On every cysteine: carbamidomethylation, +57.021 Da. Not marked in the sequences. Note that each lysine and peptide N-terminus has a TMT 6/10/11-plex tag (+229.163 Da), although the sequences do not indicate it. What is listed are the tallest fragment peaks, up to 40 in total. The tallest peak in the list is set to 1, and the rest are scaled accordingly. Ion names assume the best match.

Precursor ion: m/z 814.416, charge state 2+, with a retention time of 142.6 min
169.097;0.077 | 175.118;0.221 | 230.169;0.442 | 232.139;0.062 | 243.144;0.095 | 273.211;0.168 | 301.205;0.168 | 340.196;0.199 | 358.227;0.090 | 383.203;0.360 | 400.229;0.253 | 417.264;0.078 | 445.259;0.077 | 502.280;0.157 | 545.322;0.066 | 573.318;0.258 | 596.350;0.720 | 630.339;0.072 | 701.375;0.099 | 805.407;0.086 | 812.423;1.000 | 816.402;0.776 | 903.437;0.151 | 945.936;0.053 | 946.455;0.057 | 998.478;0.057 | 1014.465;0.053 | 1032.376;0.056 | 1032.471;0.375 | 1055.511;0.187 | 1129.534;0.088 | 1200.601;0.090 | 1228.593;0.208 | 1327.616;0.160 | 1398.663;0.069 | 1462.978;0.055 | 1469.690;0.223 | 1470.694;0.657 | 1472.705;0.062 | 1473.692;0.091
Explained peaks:
175.118 → y1 +R
232.139 → y2 +G
400.229 → y4 +PA
596.350 → y6 +PV
812.423 → y8 +SE
998.478 → y10 +AD
1055.511 → y11 +G
1327.616 → y15
301.205 → b1 +A
358.227 → b2 +G
445.259 → b3 +S
502.280 → b4 +G
573.318 → b5 +A
630.339 → b6 +G
701.375 → b7 +A
816.402 → b8 +D
903.437 → b9 +S
1032.471 → b10 +E
1129.534 → b11 +P
1228.593 → b12 +V
383.203 → y4-NH3
1014.465 → b10-H2O
273.211 → a1
417.264 → a3
545.322 → a5
1200.601 → a12
805.407 → precursor-H2O(2+)
169.097 → int. PA
230.169 → whole tag
Peptide call: AGSGAGADSEPVPAGR (almost certain, 99%)
Elemental formula: C64[13C]4H111N20[15N]O25
Matched intensity: 80%
Cleavages seen: 14 of 15
Source protein: PPM-type phosphatase domain-containing protein (CHLRE_03g190000v5, A0A2K3DYA2)
Neutral mass: 1626.817 Da
Residues the ladder does not order: P13-A14

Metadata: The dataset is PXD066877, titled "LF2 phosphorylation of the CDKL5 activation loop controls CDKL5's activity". The analysed material came from Chlamydomonas reinhardtii. Recorded for this sample: method: TMT 6-plex, Q Exactive Plus. Cleavage enzyme: trypsin. Dissociation method: HCD.